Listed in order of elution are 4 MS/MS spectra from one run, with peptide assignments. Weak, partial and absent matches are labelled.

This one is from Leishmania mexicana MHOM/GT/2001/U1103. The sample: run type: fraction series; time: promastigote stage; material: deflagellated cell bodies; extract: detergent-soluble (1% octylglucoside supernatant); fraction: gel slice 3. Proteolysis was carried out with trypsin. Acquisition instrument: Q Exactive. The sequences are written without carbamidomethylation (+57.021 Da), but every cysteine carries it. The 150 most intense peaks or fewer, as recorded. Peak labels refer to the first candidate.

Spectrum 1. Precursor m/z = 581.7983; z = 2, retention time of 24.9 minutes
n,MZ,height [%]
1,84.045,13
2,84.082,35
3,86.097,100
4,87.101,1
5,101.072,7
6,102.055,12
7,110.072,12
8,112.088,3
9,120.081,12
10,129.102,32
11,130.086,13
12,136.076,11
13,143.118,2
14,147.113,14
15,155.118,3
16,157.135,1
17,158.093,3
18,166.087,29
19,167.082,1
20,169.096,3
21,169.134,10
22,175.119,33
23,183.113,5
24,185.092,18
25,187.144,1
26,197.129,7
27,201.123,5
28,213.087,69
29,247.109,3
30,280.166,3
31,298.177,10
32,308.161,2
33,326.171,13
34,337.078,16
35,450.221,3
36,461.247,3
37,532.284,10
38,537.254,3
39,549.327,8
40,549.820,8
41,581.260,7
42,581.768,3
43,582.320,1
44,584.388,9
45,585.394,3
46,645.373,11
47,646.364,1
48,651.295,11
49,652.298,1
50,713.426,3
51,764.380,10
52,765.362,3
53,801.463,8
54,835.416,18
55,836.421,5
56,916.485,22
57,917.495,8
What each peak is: none
Candidates: none found
Neutral mass: 1161.582 Da

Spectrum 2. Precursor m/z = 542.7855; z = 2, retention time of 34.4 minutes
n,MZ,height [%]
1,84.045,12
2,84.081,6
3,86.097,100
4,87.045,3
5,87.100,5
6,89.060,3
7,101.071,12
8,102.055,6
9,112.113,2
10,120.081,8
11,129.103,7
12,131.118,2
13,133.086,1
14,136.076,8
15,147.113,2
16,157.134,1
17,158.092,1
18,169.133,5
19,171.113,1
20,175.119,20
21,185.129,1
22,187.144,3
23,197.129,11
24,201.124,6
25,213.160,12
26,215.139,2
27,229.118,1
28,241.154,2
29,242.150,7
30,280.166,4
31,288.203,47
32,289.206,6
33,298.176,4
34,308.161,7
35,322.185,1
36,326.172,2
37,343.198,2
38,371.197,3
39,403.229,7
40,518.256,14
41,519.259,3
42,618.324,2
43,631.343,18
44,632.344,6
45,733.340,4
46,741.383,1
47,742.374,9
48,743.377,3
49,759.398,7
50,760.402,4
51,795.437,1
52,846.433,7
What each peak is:
mz,ion
84.045,a1
86.097,Imm-L/I
87.100,Imm-L/I M+1
101.071,Imm-Q
158.092,y1-NH3
175.119,y1
187.144,internal TI-CO
197.129,internal TI-H2O
201.124,internal ID-CO
215.139,internal TI
229.118,internal ID
242.150,internal IQ
288.203,y2
289.206,y2 M+1
298.176,a3
308.161,b3-H2O
326.172,b3
343.198,internal TIQ
371.197,y6-H2O++
403.229,y3
518.256,y4
519.259,y4 M+1
631.343,y5
632.344,y5 M+1
741.383,y6-H2O
742.374,y6-NH3
743.377,y6-NH3 M+1
759.398,y6
760.402,y6 M+1
Candidates:
* (-17.03)-QTIQIDDLR (prob. 0.98)
PTMs: cyclisation to pyroglutamate on the N-terminus | Explained intensity: 79% | Bond coverage: 6 of 8 | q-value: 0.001 | Protein match: Intraflagellar transport protein 172 (LMXM_21_0980, E9AV82) | Position in protein: 510-518 | Organism: Leishmania mexicana | Neutral mass: 1083.556 Da

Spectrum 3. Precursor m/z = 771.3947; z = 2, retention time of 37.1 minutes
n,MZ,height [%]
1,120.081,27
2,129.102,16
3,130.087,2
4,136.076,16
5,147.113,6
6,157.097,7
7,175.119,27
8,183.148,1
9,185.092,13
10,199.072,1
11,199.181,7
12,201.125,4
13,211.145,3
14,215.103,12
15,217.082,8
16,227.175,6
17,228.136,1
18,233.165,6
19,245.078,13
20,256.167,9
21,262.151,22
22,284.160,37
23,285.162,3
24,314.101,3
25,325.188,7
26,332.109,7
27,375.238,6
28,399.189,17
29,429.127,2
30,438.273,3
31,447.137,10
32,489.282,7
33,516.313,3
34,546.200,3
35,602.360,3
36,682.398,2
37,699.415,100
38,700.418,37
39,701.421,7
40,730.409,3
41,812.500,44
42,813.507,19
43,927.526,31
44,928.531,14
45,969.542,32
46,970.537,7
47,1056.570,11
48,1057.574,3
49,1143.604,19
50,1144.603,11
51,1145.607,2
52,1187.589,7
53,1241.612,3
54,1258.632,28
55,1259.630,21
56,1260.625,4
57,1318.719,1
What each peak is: none
Candidates: no confident match
Neutral mass: 1540.775 Da

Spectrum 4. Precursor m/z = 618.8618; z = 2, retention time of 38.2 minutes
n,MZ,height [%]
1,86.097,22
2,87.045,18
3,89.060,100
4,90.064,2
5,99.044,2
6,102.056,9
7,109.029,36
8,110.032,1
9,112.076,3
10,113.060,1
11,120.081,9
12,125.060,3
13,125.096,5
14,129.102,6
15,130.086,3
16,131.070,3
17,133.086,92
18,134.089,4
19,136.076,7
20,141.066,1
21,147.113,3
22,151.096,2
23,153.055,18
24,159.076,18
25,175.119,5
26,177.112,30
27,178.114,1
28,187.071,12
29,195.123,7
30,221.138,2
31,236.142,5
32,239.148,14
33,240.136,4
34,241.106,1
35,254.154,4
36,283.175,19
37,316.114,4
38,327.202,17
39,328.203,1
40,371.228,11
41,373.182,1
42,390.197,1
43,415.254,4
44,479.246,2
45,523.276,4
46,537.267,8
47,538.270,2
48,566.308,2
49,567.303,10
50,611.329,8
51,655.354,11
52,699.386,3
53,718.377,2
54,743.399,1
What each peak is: none
Candidates: no confident match
Neutral mass: 1235.709 Da